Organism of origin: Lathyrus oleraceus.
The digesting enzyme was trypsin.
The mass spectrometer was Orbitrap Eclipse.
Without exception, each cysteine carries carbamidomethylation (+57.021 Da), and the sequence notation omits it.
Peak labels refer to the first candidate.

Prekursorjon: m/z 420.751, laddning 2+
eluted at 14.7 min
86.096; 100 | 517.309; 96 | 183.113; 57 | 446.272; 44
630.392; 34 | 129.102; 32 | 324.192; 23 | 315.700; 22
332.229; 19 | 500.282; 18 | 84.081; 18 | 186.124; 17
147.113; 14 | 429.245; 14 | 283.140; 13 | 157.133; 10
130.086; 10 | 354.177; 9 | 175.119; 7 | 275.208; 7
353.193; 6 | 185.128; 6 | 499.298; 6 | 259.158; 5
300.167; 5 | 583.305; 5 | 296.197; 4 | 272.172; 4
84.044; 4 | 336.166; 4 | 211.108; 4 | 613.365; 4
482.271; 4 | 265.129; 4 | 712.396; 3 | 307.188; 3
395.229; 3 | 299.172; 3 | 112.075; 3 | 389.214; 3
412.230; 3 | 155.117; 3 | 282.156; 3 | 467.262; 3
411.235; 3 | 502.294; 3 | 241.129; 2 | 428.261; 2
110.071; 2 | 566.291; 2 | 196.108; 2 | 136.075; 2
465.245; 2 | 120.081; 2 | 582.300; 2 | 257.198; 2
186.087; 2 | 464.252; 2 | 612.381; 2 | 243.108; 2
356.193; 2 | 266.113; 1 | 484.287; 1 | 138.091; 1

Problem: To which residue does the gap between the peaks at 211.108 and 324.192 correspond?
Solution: Measured gap 113.084 versus residue mass 113.084: a match to leucine or isoleucine (L/I).

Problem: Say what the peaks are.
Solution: 147.113 = y1, 275.208 = y2, 332.229 = y3, 446.272 = y4, 517.309 = y5, 259.158 = y5++, 630.392 = y6, 315.700 = y6++, 211.108 = b2, 324.192 = b3, 395.229 = b4, 566.291 = b6, 129.102 = y1-H2O, 130.086 = y1-NH3, 257.198 = y2-H2O, 428.261 = y4-H2O, 429.245 = y4-NH3, 500.282 = y5-NH3, 613.365 = y6-NH3, 307.188 = y6-NH3++, 84.044 = a1, 183.113 = a2, 296.197 = a3, 157.133 = internal LA-CO, 185.128 = internal LA, 186.087 = internal AN, 186.124 = internal GK, 243.108 = internal ANG, 299.172 = internal LAN, 300.167 = internal NGK, 356.193 = internal LANG, 84.081 = imm K-NH3, 86.096 = imm L/I

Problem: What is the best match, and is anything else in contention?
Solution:
  [Gln->pyro-Glu]-QVLANGKK, probability 99%

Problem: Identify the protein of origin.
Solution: Cytochrome f (petA, P00155, Pisum sativum), residues 94 to 101; number of other genes with the same peptide: 3.

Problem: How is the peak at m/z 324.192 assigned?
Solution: For m/z 324.192, the assignment is b3: the first 3 residues (QVL), charge 1+.